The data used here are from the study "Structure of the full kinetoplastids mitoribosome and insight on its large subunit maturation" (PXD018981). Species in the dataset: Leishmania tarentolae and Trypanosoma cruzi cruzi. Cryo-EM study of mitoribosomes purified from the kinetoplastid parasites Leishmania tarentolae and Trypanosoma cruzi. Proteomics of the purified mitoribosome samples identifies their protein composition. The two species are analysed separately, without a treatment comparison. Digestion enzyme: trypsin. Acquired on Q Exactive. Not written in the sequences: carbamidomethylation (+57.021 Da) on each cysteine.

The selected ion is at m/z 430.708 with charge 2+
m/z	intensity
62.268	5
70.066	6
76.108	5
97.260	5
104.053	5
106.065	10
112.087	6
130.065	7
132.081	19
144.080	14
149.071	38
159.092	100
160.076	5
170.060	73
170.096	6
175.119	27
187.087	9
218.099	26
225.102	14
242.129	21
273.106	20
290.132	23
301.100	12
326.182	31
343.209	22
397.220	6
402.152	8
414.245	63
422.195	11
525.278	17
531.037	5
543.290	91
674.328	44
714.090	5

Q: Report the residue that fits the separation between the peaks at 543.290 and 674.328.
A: The residue mass of methionine (M) is 131.040, which matches the gap of 131.038.

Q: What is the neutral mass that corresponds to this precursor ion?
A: 859.401 Da, calculated as (m/z − 1.00728) × 2.

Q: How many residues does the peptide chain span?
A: 7 residues in total.

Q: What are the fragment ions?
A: {"175.12": "y1", "343.21": "y3", "414.25": "y4", "543.29": "y5", "674.33": "y6", "326.18": "y3-NH3", "397.22": "y4-NH3", "525.28": "y5-H2O", "290.13": "a2", "422.20": "parent-NH3 2+", "70.07": "immonium P", "104.05": "immonium M", "112.09": "immonium R-NH3", "159.09": "immonium W"}

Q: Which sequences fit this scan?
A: WMEAPAR
Estimated probability: 0.99